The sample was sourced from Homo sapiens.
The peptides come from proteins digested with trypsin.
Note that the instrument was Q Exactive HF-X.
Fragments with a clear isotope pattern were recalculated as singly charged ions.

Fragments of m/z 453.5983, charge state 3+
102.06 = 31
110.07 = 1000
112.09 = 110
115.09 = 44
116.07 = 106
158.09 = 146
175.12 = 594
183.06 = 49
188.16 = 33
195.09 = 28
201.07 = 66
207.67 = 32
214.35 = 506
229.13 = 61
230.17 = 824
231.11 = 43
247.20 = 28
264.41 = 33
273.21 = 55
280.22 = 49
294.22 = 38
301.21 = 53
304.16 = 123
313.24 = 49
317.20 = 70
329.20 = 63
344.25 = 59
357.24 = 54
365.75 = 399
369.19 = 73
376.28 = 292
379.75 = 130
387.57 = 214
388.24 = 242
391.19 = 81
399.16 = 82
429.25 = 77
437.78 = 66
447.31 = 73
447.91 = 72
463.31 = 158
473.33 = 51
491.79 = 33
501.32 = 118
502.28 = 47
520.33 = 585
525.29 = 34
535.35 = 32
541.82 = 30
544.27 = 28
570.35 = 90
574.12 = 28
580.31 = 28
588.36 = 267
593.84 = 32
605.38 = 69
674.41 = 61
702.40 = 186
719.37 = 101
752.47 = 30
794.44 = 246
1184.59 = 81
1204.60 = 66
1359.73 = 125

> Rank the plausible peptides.
[+229.1629]-SAISNHGSK[+229.1629]
Confidence in the match: 0.99

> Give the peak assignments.
m/z 110.07: immonium H
m/z 230.17: whole tag
m/z 317.20: b1
m/z 329.20: y4^2
m/z 376.28: y1
m/z 388.24: b2
m/z 463.31: y2
m/z 473.33: a3
m/z 501.32: b3
m/z 520.33: y3
m/z 570.35: b4-H2O
m/z 588.36: b4
m/z 674.41: a5
m/z 702.40: b5

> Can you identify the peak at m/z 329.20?
m/z 329.20 is labelled y4^2, which refers to the last 4 residues (HGSK), charge 2+.

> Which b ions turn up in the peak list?
b1, b2, b3, b4 and b5.

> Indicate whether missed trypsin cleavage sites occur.
The peptide contains none.

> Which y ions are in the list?
y1, y2, y3 and y4.